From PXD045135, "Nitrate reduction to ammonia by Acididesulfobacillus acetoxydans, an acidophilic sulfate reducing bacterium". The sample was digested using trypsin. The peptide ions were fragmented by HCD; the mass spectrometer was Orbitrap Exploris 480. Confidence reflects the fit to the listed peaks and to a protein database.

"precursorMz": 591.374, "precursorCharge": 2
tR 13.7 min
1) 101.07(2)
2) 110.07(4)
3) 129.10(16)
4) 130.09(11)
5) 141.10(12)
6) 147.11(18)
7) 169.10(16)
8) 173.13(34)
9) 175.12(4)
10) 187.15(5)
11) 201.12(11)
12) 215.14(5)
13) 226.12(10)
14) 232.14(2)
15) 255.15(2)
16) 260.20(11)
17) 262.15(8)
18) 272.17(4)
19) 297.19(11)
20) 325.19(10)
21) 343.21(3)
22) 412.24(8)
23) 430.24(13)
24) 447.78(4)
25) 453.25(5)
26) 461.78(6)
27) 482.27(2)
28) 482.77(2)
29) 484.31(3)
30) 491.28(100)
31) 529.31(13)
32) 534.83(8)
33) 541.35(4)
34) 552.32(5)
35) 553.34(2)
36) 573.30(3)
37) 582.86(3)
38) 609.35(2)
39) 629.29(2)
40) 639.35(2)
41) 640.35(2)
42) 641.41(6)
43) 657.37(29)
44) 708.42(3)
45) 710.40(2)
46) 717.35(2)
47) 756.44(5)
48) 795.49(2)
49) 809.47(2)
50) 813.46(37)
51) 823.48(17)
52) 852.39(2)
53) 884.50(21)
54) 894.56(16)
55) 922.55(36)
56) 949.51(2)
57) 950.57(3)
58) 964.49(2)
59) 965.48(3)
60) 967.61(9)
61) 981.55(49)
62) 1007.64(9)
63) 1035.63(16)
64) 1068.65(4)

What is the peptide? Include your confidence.
LTGLRPGQVIK, high, 99%

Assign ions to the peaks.
147.11  y1
260.20  y2
641.41  y6
967.61  y9
484.31  y9++
1068.65  y10
534.83  y10++
215.14  b2
541.35  b5
823.48  b8
412.24  b8++
922.55  b9
461.78  b9++
1035.63  b10
129.10  y1-H2O
130.09  y1-NH3
187.15  a2
795.49  a8
894.56  a9
1007.64  a10
582.86  prec-NH3++
101.07  imm. Q
Another precursor seems to contribute: TVPAGVQVSAPR/2 at m/z 591.34, with y1 175.12, b2 201.12, y2 272.17, y3 343.21, y4 430.24, y5 529.31, y6 657.37, y7 756.44, y8 813.46, y9 884.50, y10 981.55